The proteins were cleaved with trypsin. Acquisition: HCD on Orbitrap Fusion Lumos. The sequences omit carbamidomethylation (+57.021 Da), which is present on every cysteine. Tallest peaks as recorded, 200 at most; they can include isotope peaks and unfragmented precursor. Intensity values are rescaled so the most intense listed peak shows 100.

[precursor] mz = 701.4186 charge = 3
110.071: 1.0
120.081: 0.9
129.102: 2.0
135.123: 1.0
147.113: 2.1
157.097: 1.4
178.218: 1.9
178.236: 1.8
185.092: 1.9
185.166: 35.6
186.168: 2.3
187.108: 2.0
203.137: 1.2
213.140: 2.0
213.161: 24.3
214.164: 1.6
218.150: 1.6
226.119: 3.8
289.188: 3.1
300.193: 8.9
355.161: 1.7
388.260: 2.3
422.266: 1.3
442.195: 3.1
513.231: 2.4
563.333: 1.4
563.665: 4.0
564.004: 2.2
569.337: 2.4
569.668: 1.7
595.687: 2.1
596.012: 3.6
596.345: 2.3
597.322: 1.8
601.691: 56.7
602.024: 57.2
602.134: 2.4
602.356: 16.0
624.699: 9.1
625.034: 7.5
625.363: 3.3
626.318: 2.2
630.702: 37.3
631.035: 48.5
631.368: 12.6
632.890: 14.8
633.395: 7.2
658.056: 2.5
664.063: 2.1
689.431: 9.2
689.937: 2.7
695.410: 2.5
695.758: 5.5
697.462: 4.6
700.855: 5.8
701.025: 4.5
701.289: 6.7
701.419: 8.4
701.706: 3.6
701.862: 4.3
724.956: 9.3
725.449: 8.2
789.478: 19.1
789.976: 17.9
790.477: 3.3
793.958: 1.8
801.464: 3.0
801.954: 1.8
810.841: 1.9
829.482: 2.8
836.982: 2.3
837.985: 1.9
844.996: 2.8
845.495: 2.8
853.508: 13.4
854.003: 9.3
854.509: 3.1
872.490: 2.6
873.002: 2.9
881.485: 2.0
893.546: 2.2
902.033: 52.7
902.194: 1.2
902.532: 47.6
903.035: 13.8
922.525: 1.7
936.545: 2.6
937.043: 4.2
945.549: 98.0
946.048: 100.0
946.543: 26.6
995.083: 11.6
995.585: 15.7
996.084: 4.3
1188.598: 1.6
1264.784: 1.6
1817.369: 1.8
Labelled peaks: y1 +K (147.113); y2 +A (218.150); y3 +A (289.188); y4 +V (388.260); y7 +PLV (697.462); y12 (1264.784); y12++ (632.890); y13++ +L (689.431); y14++ +A (724.956); y15++ +E (789.478); y16++ +Q (853.508); y17++ +P (902.033); y17+++ (601.691); y18++ +S (945.549); y18+++ (630.702); y19++ +V (995.083); b2 +IV (213.161); b3 +S (300.193); y1-H2O (129.102); y16-NH3++ (844.996); y18-H2O++ (936.545); y18-NH3++ (937.043); a2 (185.166); prec-H2O+++ (695.410); prec+++ (701.419); internal SP-CO (157.097); internal SP (185.092); internal VS (187.108); internal PQ (226.119); internal PQE (355.161); internal SPQE (442.195); a2 iso1 (186.168); b2 iso1 (214.164); y17+++ iso1 (602.024); y17+++ iso2 (602.356); y18+++ iso1 (631.035); y18+++ iso2 (631.368); y12++ iso1 (633.395); y13++ iso1 (689.937); y15++ iso1 (789.976); y15++ iso2 (790.477); y16-NH3++ iso1 (845.495); y16++ iso1 (854.003); y16++ iso2 (854.509); y17++ iso1 (902.532); y17++ iso2 (903.035); y18++ iso1 (946.048); y18++ iso2 (946.543); y19++ iso1 (995.585); y19++ iso2 (996.084)
Peptide call: IVSPQEALPGRKEPLVVAAK
How sure: 99%
Next best: nothing close
Formula: C95H164N26O27; Calculated mass: 2101.2259 Da; Error: +3.8 ppm; Bonds covered: 13 of 19; Residues whose order the peaks leave open: P9-E13, P14-V16